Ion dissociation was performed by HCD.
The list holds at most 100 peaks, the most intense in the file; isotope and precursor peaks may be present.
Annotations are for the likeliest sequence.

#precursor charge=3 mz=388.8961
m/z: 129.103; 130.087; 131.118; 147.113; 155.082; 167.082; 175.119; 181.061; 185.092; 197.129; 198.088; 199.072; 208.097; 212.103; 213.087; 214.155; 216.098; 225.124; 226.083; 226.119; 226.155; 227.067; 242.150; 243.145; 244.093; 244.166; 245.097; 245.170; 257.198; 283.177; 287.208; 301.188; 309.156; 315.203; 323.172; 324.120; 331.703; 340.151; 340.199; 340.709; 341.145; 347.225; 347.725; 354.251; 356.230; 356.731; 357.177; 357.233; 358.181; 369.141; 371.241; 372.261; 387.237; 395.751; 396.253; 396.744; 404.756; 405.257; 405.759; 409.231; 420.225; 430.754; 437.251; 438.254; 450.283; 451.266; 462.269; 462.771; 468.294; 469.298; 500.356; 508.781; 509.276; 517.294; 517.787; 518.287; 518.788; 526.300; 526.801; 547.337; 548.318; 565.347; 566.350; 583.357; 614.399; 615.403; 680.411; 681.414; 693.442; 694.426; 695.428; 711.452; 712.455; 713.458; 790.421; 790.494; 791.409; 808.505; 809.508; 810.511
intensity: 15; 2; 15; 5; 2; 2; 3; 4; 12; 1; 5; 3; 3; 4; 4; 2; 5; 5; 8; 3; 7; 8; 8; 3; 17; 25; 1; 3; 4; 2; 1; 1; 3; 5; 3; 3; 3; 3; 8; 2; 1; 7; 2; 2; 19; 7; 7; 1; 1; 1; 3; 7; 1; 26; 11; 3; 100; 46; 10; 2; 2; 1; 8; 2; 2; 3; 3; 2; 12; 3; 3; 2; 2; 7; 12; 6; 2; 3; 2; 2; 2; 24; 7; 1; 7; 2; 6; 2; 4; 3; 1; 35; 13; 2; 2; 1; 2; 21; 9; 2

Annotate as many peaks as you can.
147.11 [y1+], 244.17 [y2+], 372.26 [y3+], 500.36 [y4+], 614.40 [y5+], 711.45 [y6+], 356.23 [y6++], 808.51 [y7+], 404.76 [y7++], 462.27 [y8++], 526.30 [y9++], 242.15 [b2+], 357.18 [b3+], 129.10 [y1-H2O+], 130.09 [y1-NH3+], 226.16 [y2-H2O+], 354.25 [y3-H2O+], 694.43 [y6-NH3+], 517.29 [y9-H2O++], 517.79 [y9-NH3++], 225.12 [b2-NH3+], 340.15 [b3-NH3+], 214.16 [a2+], 185.09 [internal DP-CO], 212.10 [internal PN], 213.09 [internal DP], 216.10 [internal QD-CO], 243.15 [internal NK], 244.09 [internal QD], 257.20 [internal KK], 309.16 [internal PPN], 340.20 [internal PNK], 341.15 [internal QDP], 371.24 [internal NKK], 437.25 [internal PPNK], 468.29 [internal PNKK], 565.35 [internal PPNKK], 245.10 [internal QD 13C], 245.17 [y2+ 13C], 356.73 [y6++ 13C], 357.23 [y6++ 13C2], 358.18 [b3+ 13C], 405.26 [y7++ 13C], 405.76 [y7++ 13C2], 438.25 [internal PPNK 13C], 462.77 [y8++ 13C], 469.30 [internal PNKK 13C], 518.29 [y9-NH3++ 13C], 518.79 [y9-NH3++ 13C2], 526.80 [y9++ 13C], 566.35 [internal PPNKK 13C], 615.40 [y5+ 13C], 695.43 [y6-NH3+ 13C], 712.46 [y6+ 13C], 713.46 [y6+ 13C2], 809.51 [y7+ 13C], 810.51 [y7+ 13C2]

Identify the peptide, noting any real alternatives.
LQDPPNKKPK
Probability: 99%
Competing matches: nothing close

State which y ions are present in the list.
y1, y2, y3, y4, y5, y6, y7, y8 and y9.

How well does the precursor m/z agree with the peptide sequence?
Against the calculated m/z of 388.8960, the error is +0.2 ppm.